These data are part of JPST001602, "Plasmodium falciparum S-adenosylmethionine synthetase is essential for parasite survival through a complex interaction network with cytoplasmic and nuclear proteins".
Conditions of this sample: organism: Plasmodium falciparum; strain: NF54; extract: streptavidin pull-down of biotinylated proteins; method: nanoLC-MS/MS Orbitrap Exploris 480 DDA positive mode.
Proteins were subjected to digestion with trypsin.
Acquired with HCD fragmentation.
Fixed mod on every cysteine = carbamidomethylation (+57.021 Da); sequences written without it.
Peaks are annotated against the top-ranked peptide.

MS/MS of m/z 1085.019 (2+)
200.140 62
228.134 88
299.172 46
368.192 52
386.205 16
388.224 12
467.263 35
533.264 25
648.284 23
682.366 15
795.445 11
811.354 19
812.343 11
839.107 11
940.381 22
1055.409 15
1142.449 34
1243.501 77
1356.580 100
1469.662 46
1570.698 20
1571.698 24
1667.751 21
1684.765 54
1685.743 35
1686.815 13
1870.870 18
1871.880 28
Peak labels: y4 = 533.264, y5 = 648.284, y6 = 811.354, y7 = 940.381, y8 = 1055.409, y9 = 1142.449, y10 = 1243.501, y11 = 1356.580, y12 = 1469.662, y13 = 1570.698, y14 = 1684.765, y16 = 1870.870, b2 = 228.134, b3 = 299.172, b4 = 386.205, y14-NH3 = 1667.751, b4-H2O = 368.192, b5-H2O = 467.263, b8-H2O = 795.445, a2 = 200.140, y13 M+1 = 1571.698, y16 M+1 = 1871.880
ID: NLASVNTIITSDEYDQEEK
Reliability: high, 99%
Modified residues: none; Monoisotopic mass: 2168.0121 Da; Matched intensity: 90%; Bonds covered: 14 of 18; Observed mass: 2168.023 Da; Order not fixed by the main ion series: N1-L2, Q16-K19